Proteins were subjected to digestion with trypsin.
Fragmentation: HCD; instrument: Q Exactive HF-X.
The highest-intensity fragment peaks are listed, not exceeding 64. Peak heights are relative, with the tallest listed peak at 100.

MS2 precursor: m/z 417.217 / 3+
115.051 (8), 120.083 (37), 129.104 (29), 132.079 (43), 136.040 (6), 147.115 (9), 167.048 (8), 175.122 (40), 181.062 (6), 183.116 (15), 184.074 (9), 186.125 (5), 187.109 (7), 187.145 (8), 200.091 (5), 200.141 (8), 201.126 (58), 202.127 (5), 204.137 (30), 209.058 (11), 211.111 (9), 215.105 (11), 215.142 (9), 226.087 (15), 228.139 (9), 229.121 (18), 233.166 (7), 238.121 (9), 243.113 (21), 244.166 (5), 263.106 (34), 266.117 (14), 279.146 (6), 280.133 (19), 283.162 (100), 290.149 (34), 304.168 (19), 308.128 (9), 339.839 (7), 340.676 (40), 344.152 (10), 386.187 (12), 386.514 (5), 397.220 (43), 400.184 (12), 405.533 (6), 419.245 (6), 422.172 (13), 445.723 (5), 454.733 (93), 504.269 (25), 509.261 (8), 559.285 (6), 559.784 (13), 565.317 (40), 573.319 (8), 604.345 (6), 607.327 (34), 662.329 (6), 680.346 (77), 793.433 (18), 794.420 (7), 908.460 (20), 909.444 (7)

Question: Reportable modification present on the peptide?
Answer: No.

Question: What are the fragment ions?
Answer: y(1) +R = 175.122; y(2) +D = 290.149; y(4) +FK = 565.317; y(4)++ = 283.162; y(5) +D = 680.346; y(5)++ = 340.676; y(6) +I = 793.433; y(6)++ = 397.220; y(7) +D = 908.460; y(7)++ = 454.733; y(8)++ +V = 504.269; b(2) +NQ = 243.113; y(5)-H2O = 662.329; y(9)-NH3++ = 559.784; b(2)-NH3 = 226.087; VD-CO internal = 187.109; QV-CO internal = 200.141; DI-CO internal = 201.126; VD internal = 215.105; QV internal = 228.139; DI internal = 229.121; DF internal = 263.106; DID internal = 344.152; imm. F = 120.083; DI-CO internal iso1 = 202.127

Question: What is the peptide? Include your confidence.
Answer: NQVDIDFKDR (very strong)

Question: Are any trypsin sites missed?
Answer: The chain stayed uncut after K8, which makes 1.

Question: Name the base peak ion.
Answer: You are looking at y(4)++ at m/z 283.162, which corresponds to the last 4 residues (FKDR), charge 2+.

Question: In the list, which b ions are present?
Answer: b2.